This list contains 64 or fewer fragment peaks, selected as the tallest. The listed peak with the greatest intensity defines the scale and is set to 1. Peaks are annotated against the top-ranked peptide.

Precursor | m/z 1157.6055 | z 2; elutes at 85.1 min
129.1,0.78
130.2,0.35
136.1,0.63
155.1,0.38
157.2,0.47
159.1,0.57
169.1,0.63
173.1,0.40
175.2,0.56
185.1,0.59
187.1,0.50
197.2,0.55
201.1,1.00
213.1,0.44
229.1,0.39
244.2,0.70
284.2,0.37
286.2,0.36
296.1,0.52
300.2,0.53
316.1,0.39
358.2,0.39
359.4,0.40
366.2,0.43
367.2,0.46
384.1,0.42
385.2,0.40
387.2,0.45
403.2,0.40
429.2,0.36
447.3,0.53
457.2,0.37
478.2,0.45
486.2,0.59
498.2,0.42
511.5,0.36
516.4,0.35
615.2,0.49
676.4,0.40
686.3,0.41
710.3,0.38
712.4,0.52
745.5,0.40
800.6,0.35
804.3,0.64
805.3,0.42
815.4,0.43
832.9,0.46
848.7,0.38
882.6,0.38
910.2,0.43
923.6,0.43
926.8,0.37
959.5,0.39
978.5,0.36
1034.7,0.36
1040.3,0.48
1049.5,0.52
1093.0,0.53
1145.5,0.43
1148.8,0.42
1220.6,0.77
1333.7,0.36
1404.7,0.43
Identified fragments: 175.2 (y1 +R); 815.4 (y8); 978.5 (y9 +Y); 1049.5 (y10 +A); 1220.6 (y12 +GN); 1333.7 (y13 +L); 1404.7 (y14 +A); 201.1 (b2 +SL); 300.2 (b3 +V); 429.2 (b4 +E); 615.2 (b6 +GE); 712.4 (b7 +P); 173.1 (a2); 486.2 (b5 or y4); 1148.8 (prec-H2O++); 136.1 (immonium Y)
Putative peptide: SLVEGEPVVALGNAYGSNAPLTR
Confidence: high
Mods: none
Chemical formula: C101H164N28O34
Theoretical neutral mass: 2313.1965 Da
Error: -0.0 ppm
Bonds covered: 12 of 22
Stretches of unproven order: S1-L2, G5-E6, G12-N13, G16-T22

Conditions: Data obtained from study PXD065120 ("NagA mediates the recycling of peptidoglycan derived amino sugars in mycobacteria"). Species sampled: Mycolicibacterium smegmatis. Cleaved with trypsin. Instrument used: Orbitrap Fusion. Fragments were measured at unit resolution, so match them within 0.5 m/z.